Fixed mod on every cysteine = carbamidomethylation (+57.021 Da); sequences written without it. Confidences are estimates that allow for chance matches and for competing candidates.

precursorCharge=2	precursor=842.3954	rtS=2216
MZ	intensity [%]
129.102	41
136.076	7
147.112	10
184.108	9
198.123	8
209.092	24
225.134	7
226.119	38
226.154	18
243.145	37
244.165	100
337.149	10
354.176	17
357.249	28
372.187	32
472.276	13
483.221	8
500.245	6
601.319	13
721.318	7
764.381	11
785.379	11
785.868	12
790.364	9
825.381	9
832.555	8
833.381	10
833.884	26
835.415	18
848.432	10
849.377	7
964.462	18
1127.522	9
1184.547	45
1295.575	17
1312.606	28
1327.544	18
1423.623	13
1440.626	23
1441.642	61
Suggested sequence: NKEQGYEAYEDLPK, probability 99%
Elemental formula: C74H110N18O27; Monoisotopic mass: 1682.7788 Da; Precursor mass error: -1.5 ppm; Share of listed intensity explained: 84%; Backbone bonds with an ion: 13 of 13; From protein: Arf-GAP with dual PH domain-containing protein 2 (ADAP2, Q9NPF8); Protein positions: 306-319; Species: Homo sapiens; Neutral mass: 1682.776 Da; Stretches of unproven order: none
Ions assigned: y1-H2O (129.102) | immonium Y (136.076) | y1 (147.112) | b2-H2O (225.134) | b2-NH3 (226.119) | y2-H2O (226.154) | b2 (243.145) | y2 (244.165) | b3-H2O (354.176) | y3 (357.249) | b3 (372.187) | y4 (472.276) | b4-NH3 (483.221) | b4 (500.245) | y5 (601.319) | y6 (764.381) | y13 2+ (785.379) | precursor-NH3 2+ (833.884) | y7 (835.415) | b7 (849.377) | y8 (964.462) | y9 (1127.522) | y10 (1184.547) | y11-NH3 (1295.575) | y11 (1312.606) | b11 (1327.544) | b12 (1440.626) | y12 (1441.642)

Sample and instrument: Sample: Homo sapiens. The technique used to fragment the peptides was HCD.